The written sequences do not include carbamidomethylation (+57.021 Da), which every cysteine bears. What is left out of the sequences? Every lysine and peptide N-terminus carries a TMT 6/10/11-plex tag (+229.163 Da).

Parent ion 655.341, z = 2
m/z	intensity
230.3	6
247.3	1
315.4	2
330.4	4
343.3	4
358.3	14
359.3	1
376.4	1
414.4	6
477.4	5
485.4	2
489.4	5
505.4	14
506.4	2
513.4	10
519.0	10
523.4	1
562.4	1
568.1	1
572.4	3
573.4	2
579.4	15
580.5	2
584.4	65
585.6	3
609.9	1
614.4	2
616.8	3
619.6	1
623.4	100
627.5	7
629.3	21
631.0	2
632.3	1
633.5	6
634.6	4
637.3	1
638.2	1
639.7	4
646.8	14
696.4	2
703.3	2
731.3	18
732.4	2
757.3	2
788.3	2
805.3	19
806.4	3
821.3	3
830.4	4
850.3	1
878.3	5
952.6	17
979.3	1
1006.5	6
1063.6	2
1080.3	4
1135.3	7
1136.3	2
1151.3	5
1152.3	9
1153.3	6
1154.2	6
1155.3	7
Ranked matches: {"QFPEFQER": "high"}
Modified residues: only the fixed ones; Intensity explained: 40%; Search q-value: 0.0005; Order not fixed by the main ion series: P3-E4, E7-R8
Explained peaks: 330.4 -> a1+, 358.3 -> b1+, 359.3 -> b1+ M+1, 477.4 -> a2+, 505.4 -> b2+, 506.4 -> b2+ M+1, 579.4 -> y4+, 580.5 -> y4+ M+1, 584.4 -> b3-H2O+, 703.3 -> a4+, 731.3 -> b4+, 732.4 -> b4+ M+1, 805.3 -> y6+, 806.4 -> y6+ M+1, 878.3 -> b5+, 952.6 -> y7+, 1006.5 -> b6+

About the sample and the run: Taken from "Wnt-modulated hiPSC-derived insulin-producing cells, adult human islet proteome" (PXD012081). The sample originates from Homo sapiens. Cells and islets lysed, FASP digestion, TMT 11-plex labelling, offline basic pH reversed-phase fractionation into 12 fractions; nanoLC (Accucore C18, 2.5 h gradient) on Orbitrap Fusion with multi-notch SPS-MS3 quantification. Sample conditions: run type: fraction series; material: hiPSC-derived pancreatic endocrine cells and adult pancreatic islets (mixed in TMT pool); extract: basic pH reversed-phase peptide fraction. Protein digestion was performed with trypsin. Fragmentation by CID; spectra measured on Orbitrap Fusion. Expect fragment mass errors of up to 0.5 m/z.